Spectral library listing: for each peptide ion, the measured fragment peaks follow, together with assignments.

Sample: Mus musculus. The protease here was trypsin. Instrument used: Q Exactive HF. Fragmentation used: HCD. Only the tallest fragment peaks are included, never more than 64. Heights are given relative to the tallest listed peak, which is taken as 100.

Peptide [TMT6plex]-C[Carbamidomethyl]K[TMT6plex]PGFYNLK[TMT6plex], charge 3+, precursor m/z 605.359
120.081	6	Imm-F
136.076	8	Imm-Y
155.081	4	?
155.126	3	?
158.136	2	?
159.133	2	?
173.150	5	?
175.119	2	?
176.160	7	?
186.153	7	?
188.160	8	?
200.140	4	?
213.325	22	?
218.150	3	?
219.147	2	?
229.167	3	?
230.170	100	tag ion
230.177	13	?
248.181	29	?
273.212	2	?
284.176	3	?
298.174	4	?
301.424	8	?
302.150	4	internal PGF
313.244	5	?
345.196	6	?
350.195	2	?
360.235	10	?
362.206	14	a1
374.233	5	b2++
376.275	30	y1
382.167	4	?
386.260	4	?
390.201	15	b1
407.227	8	?
430.287	3	?
451.270	5	b4++
458.281	9	?
471.350	2	y2-H2O
489.359	12	y2
499.344	2	?
510.807	7	?
524.805	4	b5++
562.228	2	?
562.338	4	?
586.377	2	y3-NH3
589.334	5	?
592.340	5	?
595.342	6	?
603.403	11	y3
663.358	5	b7++
719.463	6	a2
747.459	4	b2
766.466	8	y4
828.972	4	?
910.481	2	?
970.555	4	y6
1020.606	2	?
1067.610	14	y7
1497.811	2	?
1498.809	2	?
1499.808	6	?
1503.831	2	?
1505.817	3	?
Match confidence: almost certain

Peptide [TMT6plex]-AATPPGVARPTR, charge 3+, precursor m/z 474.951
120.081	16	?
136.076	15	?
143.082	5	?
157.108	6	y1-H2O
158.092	20	y1-NH3
161.074	7	?
173.092	7	?
175.119	83	y1
188.160	9	?
195.113	6	?
204.139	7	?
222.149	6	?
230.170	100	tag ion
230.176	10	?
248.181	72	?
248.187	8	?
252.135	8	internal PPG
254.150	7	internal PGV
257.896	8	?
258.160	9	?
273.212	21	a1
301.207	21	b1
301.424	64	?
318.898	5	?
319.914	7	?
334.877	5	?
337.925	81	?
345.196	7	?
354.854	5	?
356.193	7	y3-NH3
359.213	6	?
370.173	5	?
372.231	5	?
372.244	51	b2
373.220	23	y3
376.275	28	?
396.876	8	?
427.253	7	y8++
429.266	27	?
433.298	6	?
433.593	6	?
439.267	8	?
445.297	7	a3
455.281	23	b3-H2O
457.280	7	?
464.262	5	?
473.292	81	b3
498.288	5	?
520.329	21	?
578.342	7	internal PPGVAR
583.331	16	y5-NH3
600.347	5	?
663.343	5	?
697.399	14	?
724.419	7	b6
726.371	15	?
726.406	8	?
739.420	16	y7-NH3
760.383	7	?
793.467	9	?
821.415	6	?
836.474	26	y8-NH3
890.517	6	?
950.550	5	y9
Match confidence: almost certain